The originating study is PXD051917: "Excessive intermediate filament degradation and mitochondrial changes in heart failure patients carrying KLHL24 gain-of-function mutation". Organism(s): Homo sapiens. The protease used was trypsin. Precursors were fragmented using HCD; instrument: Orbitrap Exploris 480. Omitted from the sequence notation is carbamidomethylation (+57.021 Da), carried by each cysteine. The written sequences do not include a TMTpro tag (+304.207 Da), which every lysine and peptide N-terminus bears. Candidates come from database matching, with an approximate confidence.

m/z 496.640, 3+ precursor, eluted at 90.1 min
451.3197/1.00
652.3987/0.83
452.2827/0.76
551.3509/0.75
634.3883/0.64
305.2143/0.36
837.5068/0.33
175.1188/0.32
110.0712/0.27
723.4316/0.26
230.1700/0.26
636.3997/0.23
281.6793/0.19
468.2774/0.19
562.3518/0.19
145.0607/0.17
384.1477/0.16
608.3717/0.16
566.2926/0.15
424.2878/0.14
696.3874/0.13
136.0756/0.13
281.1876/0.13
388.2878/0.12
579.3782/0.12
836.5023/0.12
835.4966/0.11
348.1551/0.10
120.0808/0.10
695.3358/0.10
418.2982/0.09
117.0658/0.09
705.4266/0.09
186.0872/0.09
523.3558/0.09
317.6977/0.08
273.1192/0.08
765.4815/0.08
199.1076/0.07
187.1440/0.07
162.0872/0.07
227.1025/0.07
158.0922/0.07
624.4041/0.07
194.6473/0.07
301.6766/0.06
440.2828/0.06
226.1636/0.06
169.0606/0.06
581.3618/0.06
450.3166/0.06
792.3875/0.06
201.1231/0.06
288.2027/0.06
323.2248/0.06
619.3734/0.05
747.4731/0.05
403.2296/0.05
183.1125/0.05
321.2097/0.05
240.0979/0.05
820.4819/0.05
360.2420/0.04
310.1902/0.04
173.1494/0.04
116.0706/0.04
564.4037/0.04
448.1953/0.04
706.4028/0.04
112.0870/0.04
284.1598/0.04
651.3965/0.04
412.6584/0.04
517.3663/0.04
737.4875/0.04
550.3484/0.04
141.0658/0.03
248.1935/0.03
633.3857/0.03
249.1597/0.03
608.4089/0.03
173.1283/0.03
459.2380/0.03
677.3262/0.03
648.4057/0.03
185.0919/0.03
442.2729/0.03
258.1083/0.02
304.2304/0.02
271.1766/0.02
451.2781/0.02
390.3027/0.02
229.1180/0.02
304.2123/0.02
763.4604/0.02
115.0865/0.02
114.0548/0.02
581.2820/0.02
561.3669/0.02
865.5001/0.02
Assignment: FVTISGQK
Confidence in the match: 99%
Competing matches: -
Elemental formula: C56[13C]14H116N12[15N]4O18
Theoretical neutral mass: 1486.9005 Da
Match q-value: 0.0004
Organism: Homo sapiens
Residues whose order the peaks leave open: none
Ion assignments: y1 at 451.3197, y1^2 at 226.1636, y2 at 579.3782, y3 at 636.3997, y4 at 723.4316, b1 at 452.2827, b2 at 551.3509, b3 at 652.3987, b4 at 765.4815, y2-H2O at 561.3669, y2-NH3 at 562.3518, y2-NH3^2 at 281.6793, y3-NH3 at 619.3734, y3-NH3^2 at 310.1902, y4-H2O at 705.4266, y4-NH3 at 706.4028, b3-H2O at 634.3883, b4-H2O at 747.4731, a1 at 424.2878, a2 at 523.3558, a3 at 624.4041, a4 at 737.4875, SG-CO internal at 117.0658, SG internal at 145.0607, GQ-CO internal at 158.0922, VT-CO internal at 173.1283, VT-H2O internal at 183.1125, GQ internal at 186.0872, VT internal at 201.1231, SGQ internal at 273.1192, immonium F at 120.0808, cleaved tag at 305.2143
Looks chimeric with: YLDPEYIDR (3+), giving y1 at 175.1188, y3 at 403.2296, y4 at 566.2926, b2 at 581.3618, y5 at 695.3358, b3 at 696.3874, y6 at 792.3875